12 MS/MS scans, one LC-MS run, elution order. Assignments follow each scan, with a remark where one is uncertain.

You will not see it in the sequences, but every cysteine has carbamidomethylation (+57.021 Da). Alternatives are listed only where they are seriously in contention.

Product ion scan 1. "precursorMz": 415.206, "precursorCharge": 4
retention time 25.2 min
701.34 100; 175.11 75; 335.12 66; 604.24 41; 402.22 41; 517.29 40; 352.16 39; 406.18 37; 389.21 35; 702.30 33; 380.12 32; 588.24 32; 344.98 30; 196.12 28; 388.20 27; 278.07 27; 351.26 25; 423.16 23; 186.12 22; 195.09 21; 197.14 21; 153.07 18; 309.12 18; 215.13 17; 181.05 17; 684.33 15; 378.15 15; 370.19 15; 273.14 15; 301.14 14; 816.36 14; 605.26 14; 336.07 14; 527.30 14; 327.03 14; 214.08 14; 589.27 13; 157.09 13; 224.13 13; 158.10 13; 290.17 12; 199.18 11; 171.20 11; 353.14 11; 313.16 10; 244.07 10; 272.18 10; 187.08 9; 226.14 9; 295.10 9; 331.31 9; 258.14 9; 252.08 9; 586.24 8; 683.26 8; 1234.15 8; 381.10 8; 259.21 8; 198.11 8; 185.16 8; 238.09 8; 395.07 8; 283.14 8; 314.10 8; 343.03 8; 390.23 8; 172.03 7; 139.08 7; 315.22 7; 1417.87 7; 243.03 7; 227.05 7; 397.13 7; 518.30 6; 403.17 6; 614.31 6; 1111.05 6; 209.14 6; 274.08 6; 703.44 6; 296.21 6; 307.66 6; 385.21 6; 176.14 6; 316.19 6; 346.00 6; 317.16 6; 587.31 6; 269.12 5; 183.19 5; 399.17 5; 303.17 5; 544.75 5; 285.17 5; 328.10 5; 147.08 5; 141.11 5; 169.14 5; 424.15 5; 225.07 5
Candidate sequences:
1) [Carbamyl]-HGGGAFSGKDPSKVDR, 90%
Mods: carbamylation on the N-terminus | Bond coverage: 13 of 15 | Protein: S-adenosylmethionine synthase (metK, P0A819) | Protein's organism: Escherichia coli
Fragment ions: 153.07 a1, 157.09 y1-18, 175.11 y1, 181.05 b1, 195.09 y3^2+, 238.09 b2, 272.18 y2-18, 273.14 y2-17, 290.17 y2, 295.10 b3, 351.26 y6^2+, 352.16 b4, 353.14 b4 isotope, 389.21 y3, 390.23 y3 isotope, 423.16 b5, 424.15 b5 isotope, 517.29 y4, 518.30 y4 isotope, 544.75 y10^2+, 586.24 y5-18, 604.24 y5, 605.26 y5 isotope, 684.33 y6-17, 701.34 y6, 702.30 y6 isotope, 816.36 y7

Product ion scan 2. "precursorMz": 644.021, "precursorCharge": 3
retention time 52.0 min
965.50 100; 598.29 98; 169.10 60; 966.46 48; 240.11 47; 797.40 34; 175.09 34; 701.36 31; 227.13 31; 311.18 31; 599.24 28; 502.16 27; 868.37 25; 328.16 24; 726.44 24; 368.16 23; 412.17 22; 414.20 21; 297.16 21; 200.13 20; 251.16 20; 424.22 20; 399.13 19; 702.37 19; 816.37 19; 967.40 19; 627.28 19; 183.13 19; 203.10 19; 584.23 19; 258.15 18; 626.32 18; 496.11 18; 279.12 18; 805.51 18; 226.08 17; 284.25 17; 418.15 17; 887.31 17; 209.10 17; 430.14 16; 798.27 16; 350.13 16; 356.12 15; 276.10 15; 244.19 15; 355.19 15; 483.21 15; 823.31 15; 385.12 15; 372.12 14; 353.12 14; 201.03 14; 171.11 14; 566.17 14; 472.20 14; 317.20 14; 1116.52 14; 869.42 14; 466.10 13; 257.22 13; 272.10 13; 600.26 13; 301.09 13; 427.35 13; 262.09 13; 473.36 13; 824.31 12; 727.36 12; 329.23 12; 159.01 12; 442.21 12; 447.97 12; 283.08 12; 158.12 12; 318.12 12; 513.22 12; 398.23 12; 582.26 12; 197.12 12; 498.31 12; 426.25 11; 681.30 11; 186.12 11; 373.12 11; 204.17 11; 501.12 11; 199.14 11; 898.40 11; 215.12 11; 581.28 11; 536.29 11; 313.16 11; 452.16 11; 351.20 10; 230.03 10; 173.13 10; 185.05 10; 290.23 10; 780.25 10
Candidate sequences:
1) PAKESAPAAAAPAAQPALAAR, 99%
Mods: none | Bond coverage: 14 of 20 | Protein: Dihydrolipoyllysine-residue succinyltransferase component of 2-oxoglutarate dehydrogenase complex (sucB, P0AFG7) | Protein's organism: Escherichia coli
Fragment ions: 169.10 b2, 175.09 y1, 257.22 b5^2+, 279.12 b3-18, 297.16 b3, 317.20 y3, 412.17 b9^2+ or y4-18, 426.25 b4, 447.97 b10^2+, 483.21 y10^2+ or b11^2+, 513.22 b5, 584.23 b6, 598.29 y6, 599.24 y6 isotope, 681.30 b7, 726.44 y7, 727.36 y7 isotope, 797.40 y8, 798.27 y8 isotope, 823.31 b9, 868.37 y9, 869.42 y9 isotope, 965.50 y10 or b11

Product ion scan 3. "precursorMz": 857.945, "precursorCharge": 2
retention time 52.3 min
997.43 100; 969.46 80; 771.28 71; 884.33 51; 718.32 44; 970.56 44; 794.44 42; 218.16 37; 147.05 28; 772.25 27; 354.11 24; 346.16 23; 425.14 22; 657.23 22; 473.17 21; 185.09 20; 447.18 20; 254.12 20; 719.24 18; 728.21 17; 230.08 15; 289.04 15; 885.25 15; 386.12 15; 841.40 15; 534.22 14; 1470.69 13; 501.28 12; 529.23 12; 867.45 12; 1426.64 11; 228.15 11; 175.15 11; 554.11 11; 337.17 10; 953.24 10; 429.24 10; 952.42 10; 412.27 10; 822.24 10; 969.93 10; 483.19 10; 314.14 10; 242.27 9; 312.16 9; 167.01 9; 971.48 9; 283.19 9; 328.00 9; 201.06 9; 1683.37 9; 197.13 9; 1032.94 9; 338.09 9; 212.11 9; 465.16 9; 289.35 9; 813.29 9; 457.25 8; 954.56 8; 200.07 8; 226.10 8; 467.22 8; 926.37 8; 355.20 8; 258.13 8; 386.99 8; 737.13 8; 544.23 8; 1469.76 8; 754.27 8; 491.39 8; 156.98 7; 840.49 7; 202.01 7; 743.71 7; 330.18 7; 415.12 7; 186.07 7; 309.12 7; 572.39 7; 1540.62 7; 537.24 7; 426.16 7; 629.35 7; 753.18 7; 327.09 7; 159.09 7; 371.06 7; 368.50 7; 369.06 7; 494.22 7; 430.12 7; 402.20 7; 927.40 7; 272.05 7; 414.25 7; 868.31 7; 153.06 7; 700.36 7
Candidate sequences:
1) [Carbamyl]-GGRGASQNIIPSSTGAAK, 85%
Mods: carbamylation on the N-terminus | Bond coverage: 13 of 17 | Protein: Glyceraldehyde-3-phosphate dehydrogenase A (gapA, P0A9B4) | Protein's organism: Escherichia coli
Fragment ions: 147.05 y1, 200.07 y2-18, 201.06 y2-17, 218.16 y2, 272.05 y3-17, 289.04 y3, 314.14 b3, 346.16 y4, 354.11 b4-17, 355.20 b4-17 isotope, 371.06 b4, 414.25 a5, 425.14 b5-17, 426.16 b5-17 isotope, 429.24 y5-18, 447.18 y5, 501.28 a6, 529.23 b6, 534.22 y6, 629.35 a7, 657.23 b7, 700.36 y8-18, 718.32 y8, 719.24 y8 isotope, 753.18 b8-18, 754.27 b8-17, 771.28 b8, 772.25 b8 isotope, 884.33 b9, 885.25 b9 isotope, 969.46 a10, 997.43 b10, 1426.64 b15, 1469.76 a16

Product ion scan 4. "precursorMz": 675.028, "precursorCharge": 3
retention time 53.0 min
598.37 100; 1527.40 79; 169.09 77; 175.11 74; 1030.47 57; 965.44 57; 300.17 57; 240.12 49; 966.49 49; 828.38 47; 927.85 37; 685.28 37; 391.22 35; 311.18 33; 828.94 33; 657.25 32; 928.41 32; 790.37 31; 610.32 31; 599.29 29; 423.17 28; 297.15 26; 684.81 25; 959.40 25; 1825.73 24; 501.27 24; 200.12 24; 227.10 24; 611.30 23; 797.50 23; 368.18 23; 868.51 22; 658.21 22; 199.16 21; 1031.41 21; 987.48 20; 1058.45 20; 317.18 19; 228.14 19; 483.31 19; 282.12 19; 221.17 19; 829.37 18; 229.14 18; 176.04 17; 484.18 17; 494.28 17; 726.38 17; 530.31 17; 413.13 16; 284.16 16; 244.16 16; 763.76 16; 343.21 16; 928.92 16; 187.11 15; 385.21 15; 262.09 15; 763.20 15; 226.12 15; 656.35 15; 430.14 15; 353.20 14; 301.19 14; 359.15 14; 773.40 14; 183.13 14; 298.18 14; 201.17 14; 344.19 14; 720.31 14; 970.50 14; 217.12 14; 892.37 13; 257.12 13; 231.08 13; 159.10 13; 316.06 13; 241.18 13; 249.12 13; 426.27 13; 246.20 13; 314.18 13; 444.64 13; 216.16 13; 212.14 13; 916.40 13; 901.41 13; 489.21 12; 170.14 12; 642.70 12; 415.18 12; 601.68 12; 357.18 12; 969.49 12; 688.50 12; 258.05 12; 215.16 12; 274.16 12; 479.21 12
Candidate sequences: unassigned

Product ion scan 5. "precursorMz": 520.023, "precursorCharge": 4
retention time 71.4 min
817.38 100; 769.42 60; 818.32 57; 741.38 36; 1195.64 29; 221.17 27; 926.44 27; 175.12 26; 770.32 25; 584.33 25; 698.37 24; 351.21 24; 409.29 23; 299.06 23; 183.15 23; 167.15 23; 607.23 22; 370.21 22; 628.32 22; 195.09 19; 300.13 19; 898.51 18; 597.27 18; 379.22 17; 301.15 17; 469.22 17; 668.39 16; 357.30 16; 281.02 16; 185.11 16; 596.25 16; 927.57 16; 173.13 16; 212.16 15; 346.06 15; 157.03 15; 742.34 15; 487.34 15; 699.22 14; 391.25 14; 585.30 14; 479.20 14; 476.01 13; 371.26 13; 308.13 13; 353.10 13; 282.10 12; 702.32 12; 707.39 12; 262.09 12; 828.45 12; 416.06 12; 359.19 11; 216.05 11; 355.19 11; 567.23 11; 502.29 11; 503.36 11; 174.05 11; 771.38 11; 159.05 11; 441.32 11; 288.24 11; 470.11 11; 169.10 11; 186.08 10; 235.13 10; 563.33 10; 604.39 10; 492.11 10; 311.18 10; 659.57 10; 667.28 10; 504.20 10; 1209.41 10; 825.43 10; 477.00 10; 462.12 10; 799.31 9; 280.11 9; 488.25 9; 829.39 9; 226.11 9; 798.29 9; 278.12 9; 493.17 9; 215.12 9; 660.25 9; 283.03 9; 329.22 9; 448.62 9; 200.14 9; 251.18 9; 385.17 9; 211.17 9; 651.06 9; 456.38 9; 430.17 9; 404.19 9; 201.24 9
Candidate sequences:
1) RVNVN[Deamidated]GGAIALGHPIGASGCR, 90%
2) RVN[Deamidated]VNGGAIALGHPIGASGCR, 5%
Mods: deamidation on N5 | Bond coverage: 10 of 20 | Protein: Probable acetyl-CoA acetyltransferase (yqeF, Q46939) | Protein's organism: Escherichia coli
Fragment ions (top candidate): 175.12 y1, 370.21 b3, 385.17 b8^2+, 469.22 b4, 479.20 y4, 584.33 b5, 607.23 y6, 698.37 b7, 702.32 y7-18, 741.38 a8, 769.42 b8, 770.32 b8 isotope, 817.38 y8, 818.32 y8 isotope, 1195.64 y12

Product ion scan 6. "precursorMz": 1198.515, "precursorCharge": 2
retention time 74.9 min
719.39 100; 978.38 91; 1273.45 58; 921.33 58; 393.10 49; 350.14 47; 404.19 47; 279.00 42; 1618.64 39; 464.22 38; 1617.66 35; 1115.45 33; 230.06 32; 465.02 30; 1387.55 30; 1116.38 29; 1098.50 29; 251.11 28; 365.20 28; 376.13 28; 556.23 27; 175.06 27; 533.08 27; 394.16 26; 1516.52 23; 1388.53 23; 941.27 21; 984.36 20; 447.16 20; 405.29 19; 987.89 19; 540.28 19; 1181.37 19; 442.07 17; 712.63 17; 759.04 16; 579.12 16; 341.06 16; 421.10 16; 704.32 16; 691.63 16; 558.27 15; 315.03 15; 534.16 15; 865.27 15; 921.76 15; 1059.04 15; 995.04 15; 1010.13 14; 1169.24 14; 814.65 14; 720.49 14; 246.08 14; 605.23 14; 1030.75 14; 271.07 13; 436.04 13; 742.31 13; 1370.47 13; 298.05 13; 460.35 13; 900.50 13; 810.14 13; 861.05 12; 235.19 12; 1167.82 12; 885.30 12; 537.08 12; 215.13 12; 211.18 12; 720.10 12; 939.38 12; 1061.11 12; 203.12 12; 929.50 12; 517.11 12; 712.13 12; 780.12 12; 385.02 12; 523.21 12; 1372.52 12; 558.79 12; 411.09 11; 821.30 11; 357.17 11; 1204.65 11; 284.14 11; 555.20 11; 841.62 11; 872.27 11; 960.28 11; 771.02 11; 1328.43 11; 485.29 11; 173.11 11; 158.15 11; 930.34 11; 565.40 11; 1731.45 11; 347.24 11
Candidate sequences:
1) [Carbamyl]-ADYADSLTENGTHGSDSVESAAR, 85%
Mods: carbamylation on the N-terminus | Bond coverage: 16 of 22 | Protein: Nucleoside diphosphate kinase (ndk, P0A764) | Protein's organism: Escherichia coli
Fragment ions: 175.06 y1, 230.06 b2, 246.08 y2, 393.10 b3, 404.19 y4, 436.04 a4, 464.22 b4, 533.08 y5, 558.27 y11^2+, 579.12 b5, 719.39 y7, 921.33 y9, 978.38 y10, 1115.45 y11, 1116.38 y11 isotope, 1273.45 y13, 1387.55 y14, 1388.53 y14 isotope, 1516.52 y15, 1617.66 y16, 1618.64 y16 isotope

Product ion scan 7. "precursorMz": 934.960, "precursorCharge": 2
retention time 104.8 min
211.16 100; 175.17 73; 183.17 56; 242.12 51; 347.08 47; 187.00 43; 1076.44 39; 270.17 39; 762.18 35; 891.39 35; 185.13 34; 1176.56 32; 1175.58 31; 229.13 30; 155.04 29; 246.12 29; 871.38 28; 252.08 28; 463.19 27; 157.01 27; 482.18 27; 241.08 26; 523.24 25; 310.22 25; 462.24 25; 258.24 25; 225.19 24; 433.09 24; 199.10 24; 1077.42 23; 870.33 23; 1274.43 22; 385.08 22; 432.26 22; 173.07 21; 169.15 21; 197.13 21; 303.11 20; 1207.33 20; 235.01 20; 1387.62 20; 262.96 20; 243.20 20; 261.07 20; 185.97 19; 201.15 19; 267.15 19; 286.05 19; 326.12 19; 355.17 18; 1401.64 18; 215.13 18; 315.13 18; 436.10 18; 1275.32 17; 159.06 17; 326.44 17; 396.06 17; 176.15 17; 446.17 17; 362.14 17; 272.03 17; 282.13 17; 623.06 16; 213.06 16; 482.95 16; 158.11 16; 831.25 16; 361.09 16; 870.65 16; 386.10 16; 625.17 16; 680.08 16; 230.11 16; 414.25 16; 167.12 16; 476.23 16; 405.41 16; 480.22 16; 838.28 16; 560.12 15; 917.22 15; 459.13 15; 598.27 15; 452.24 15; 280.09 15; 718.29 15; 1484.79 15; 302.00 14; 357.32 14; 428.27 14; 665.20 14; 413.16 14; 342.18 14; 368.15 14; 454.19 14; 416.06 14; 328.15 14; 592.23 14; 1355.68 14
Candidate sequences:
1) [Formyl]-QLDPLVVGQEHYDTAR, 90%
Mods: formylation on the N-terminus | Bond coverage: 13 of 15 | Protein: ATP synthase subunit beta (atpD, P0ABB6) | Protein's organism: Escherichia coli
Fragment ions: 157.01 b1, 175.17 y1, 229.13 y2-17, 242.12 a2, 246.12 y2, 252.08 b2-18, 270.17 b2, 347.08 y3, 368.15 b3-17, 385.08 b3, 454.19 a4, 462.24 y4, 482.18 b4, 625.17 y5, 762.18 y6, 891.39 y7, 1076.44 y9, 1077.42 y9 isotope, 1175.58 y10, 1387.62 y12, 1484.79 y13

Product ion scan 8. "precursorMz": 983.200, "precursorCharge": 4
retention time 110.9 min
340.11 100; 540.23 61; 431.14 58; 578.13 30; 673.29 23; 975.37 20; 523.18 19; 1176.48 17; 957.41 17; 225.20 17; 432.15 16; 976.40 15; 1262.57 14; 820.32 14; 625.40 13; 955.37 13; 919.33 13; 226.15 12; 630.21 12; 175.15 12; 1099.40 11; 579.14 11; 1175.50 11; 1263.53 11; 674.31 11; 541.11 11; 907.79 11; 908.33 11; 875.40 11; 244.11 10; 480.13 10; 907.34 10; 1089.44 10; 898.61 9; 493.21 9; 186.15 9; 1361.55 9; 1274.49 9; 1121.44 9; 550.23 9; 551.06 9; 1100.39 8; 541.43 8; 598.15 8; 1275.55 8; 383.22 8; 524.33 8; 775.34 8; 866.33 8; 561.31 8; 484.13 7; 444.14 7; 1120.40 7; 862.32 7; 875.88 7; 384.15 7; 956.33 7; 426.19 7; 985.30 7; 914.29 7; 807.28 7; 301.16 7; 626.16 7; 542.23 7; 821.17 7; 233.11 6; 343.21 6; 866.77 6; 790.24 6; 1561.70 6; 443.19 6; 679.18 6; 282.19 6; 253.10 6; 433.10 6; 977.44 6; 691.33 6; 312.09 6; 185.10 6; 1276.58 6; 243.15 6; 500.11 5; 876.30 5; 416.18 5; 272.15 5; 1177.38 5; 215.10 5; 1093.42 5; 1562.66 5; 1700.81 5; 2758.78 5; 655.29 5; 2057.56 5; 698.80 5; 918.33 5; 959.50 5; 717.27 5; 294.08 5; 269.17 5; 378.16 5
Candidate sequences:
1) TREGNDFYHEM[Oxidation]TDSN[Deamidated]VIDKVSLVYGQMNEPPGNR, 50%
2) TREGN[Deamidated]DFYHEM[Oxidation]TDSNVIDKVSLVYGQMNEPPGNR, 10%
3) TREGNDFYHEM[Oxidation]TDSNVIDKVSLVYGQMNEPPGNR isolated at M+1, 10%
Fragment ions (top candidate): 175.15 y1, 272.15 y2-17, 416.18 a4, 443.19 y4, 444.14 b4, 523.18 y5-17, 524.33 y5-17 isotope, 540.23 y5, 541.11 y5 isotope, 550.23 y10^2+, 625.40 b10^2+, 655.29 b6-18, 673.29 b6, 674.31 b6 isotope, 698.80 b11^2+, 807.28 b13^2+, 820.32 b7, 821.17 b7 isotope, 907.79 b15^2+, 914.29 y8, 955.37 a8, 957.41 b16^2+, 1099.40 y10, 1100.39 y10 isotope, 1120.40 b9, 1262.57 y11, 1263.53 y11 isotope, 1361.55 y12, 1561.70 y14, 1562.66 y14 isotope

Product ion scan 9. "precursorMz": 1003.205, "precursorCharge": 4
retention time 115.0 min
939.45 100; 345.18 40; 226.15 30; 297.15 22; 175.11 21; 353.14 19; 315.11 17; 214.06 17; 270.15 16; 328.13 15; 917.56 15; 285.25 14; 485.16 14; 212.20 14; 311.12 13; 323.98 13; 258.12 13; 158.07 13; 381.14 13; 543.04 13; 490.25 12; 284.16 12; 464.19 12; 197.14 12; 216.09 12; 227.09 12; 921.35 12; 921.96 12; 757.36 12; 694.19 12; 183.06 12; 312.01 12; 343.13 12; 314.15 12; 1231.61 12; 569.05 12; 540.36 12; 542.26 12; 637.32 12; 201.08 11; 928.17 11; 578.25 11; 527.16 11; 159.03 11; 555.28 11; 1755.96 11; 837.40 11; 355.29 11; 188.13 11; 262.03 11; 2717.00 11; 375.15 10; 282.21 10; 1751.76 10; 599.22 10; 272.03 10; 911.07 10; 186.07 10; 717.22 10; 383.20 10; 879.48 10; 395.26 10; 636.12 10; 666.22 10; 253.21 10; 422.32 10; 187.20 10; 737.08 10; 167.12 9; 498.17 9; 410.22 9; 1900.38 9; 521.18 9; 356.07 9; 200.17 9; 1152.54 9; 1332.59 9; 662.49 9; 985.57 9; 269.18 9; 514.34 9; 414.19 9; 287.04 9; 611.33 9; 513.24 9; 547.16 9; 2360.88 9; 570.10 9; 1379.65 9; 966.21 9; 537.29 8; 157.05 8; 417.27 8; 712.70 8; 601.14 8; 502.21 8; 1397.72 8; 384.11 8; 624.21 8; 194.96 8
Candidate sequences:
1) ADYADSLTENGTHGSDSVESAAREIAYFFGEGEVCPR isolated at M+2, 45%
2) IRVIKDHCWTTAVACHQCEDAPCANVCPVDAISR, 15%
3) ADYADSLTEN[Deamidated]GTHGSDSVESAAREIAYFFGEGEVCPR isolated at M+1, 5%
Fragment ions (top candidate): 157.05 y1-18, 158.07 y1-17, 175.11 y1, 272.03 y2, 345.18 y9-17^3+ or y9-18^3+, 414.19 y3-18, 513.24 y4-18, 514.34 y4-17, 717.22 y6, 837.40 b8, 911.07 b18^2+, 966.21 b9 or b19-18^2+

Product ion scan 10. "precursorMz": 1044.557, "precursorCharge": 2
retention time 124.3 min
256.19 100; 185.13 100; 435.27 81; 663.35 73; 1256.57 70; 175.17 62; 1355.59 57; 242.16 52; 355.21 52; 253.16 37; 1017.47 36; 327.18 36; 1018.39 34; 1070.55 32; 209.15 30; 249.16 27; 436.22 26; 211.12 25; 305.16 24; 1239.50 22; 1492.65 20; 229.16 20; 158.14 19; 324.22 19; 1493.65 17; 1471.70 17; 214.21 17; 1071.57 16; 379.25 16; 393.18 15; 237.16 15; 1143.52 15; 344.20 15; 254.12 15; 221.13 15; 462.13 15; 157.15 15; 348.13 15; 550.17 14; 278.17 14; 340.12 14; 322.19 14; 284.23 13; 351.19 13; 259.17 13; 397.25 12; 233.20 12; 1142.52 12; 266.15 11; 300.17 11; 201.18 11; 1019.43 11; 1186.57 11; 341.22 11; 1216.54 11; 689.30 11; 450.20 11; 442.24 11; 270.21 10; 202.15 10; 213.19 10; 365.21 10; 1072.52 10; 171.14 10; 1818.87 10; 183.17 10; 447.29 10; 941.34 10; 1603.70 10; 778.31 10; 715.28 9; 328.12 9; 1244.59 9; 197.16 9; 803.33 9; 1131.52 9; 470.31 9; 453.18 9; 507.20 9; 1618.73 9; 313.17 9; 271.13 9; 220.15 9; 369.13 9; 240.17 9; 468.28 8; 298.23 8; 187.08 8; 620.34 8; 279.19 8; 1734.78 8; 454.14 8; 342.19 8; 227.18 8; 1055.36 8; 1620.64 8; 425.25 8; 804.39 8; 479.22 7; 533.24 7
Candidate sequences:
1) IAAVLQHVNSNYDIDLFR, 90%
Mods: none | Bond coverage: 16 of 17
Fragment ions: 157.15 a2, 175.17 y1, 185.13 b2, 256.19 b3, 305.16 y2-17, 322.19 y2, 327.18 a4, 355.21 b4, 435.27 y3, 436.22 y3 isotope, 450.20 b5-18, 468.28 b5, 533.24 y4-17, 550.17 y4, 663.35 y5, 778.31 y6, 941.34 y7, 1055.36 y8, 1142.52 y9, 1256.57 y10, 1355.59 y11, 1492.65 y12, 1493.65 y12 isotope, 1603.70 y13-17, 1620.64 y13

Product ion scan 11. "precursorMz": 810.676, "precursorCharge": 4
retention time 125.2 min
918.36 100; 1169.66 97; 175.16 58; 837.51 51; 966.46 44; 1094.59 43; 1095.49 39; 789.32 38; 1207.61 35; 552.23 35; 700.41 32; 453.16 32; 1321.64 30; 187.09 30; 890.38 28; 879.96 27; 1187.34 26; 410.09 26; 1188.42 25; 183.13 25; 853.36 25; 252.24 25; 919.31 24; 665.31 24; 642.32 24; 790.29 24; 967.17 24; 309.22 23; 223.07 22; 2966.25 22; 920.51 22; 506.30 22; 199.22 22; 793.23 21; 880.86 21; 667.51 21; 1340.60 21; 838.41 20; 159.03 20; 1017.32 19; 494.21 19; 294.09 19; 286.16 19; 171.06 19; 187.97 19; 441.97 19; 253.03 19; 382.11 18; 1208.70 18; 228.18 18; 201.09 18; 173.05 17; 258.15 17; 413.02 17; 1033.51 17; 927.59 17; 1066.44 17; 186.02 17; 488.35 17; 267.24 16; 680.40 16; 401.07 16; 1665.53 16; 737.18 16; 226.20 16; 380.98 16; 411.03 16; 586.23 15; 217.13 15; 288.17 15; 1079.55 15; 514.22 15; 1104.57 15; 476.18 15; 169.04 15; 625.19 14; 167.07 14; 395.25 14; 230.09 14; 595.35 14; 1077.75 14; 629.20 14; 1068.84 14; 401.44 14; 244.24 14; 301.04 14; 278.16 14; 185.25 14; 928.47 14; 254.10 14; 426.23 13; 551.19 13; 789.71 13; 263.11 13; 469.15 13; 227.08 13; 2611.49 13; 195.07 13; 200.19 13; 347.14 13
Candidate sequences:
1) VRLTN[Deamidated]GFEVTSYIGGEGHNLQEHSVILIR, 90%
Mods: deamidation on N5 | Bond coverage: 15 of 28 | Protein: Small ribosomal subunit protein uS12 (rpsL, P0A7S5) | Protein's organism: Escherichia coli
Fragment ions: 175.16 y1, 185.25 b3^2+, 201.09 y3^2+, 228.18 a2, 288.17 y2, 395.25 b7^2+, 401.07 y3, 453.16 b4-17, 514.22 y4, 595.35 y5-18, 642.32 b6, 700.41 y6, 789.32 b7, 837.51 y7, 838.41 y7 isotope, 879.96 y16^2+, 890.38 a8, 918.36 b8, 919.31 b8 isotope, 927.59 y17-18^2+, 966.46 y8, 1017.32 b9 or b19^2+, 1094.59 y9, 1207.61 y10, 1208.70 y10 isotope, 1321.64 y11, 1340.60 a12

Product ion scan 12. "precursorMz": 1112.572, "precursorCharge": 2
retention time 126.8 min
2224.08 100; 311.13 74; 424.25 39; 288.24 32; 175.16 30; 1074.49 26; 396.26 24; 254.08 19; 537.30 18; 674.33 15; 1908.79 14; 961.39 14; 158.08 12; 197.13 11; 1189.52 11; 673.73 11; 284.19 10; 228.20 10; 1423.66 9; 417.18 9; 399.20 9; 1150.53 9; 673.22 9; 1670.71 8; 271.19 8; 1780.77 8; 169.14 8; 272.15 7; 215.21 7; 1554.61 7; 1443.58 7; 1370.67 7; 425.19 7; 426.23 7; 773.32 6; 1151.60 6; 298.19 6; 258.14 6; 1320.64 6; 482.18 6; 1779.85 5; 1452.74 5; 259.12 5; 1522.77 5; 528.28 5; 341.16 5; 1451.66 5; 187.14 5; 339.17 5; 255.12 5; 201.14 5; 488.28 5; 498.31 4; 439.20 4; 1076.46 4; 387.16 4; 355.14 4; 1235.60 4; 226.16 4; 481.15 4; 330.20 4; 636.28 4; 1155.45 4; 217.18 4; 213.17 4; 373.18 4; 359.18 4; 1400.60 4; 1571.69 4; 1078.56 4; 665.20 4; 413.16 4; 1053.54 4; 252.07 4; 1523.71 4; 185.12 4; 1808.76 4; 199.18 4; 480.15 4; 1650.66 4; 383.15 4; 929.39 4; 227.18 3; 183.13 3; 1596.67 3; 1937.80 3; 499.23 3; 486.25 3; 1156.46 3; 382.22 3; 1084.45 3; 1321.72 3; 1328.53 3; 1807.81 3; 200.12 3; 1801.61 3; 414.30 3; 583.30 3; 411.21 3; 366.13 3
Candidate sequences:
1) VN[Ammonia-loss]GGLLVQDRDLGMVGAEELR, 70%
Fragment ions: 158.08 y1-17, 169.14 a2, 175.16 y1, 197.13 b2, 226.16 a3, 254.08 b3, 271.19 y2-17, 288.24 y2, 311.13 b4, 396.26 a5, 399.20 y3-18, 417.18 y3, 424.25 b5, 425.19 b5 isotope, 528.28 y4-18, 537.30 b6, 636.28 b7, 673.73 y12^2+, 674.33 y6, 773.32 y7, 961.39 y9, 1074.49 y10, 1150.53 b11, 1151.60 b11 isotope, 1189.52 y11, 1320.64 b13, 1321.72 b13 isotope, 1423.66 a14, 1443.58 y13-17, 1451.66 b14, 1452.74 b14 isotope, 1522.77 a15, 1571.69 y14-17, 1670.71 y15-17, 1779.85 a18, 1807.81 b18, 1808.76 b18 isotope

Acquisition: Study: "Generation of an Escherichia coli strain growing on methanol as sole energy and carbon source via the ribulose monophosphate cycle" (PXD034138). Biological source: Escherichia coli. The study compares the proteome of an ancestral methanol-dependent Escherichia coli strain (BW25113 ΔfrmA ΔtpiA expressing mdh, hps and phi) grown on methanol plus pyruvate with that of an evolved synthetic methylotroph grown on methanol alone. Five biological replicate cultures per strain were harvested at mid-exponential phase and analysed by label-free proteomics. Proteins were proteolysed with trypsin. MS used: Orbitrap Fusion Lumos. Fragment m/z values are accurate only to about 0.5.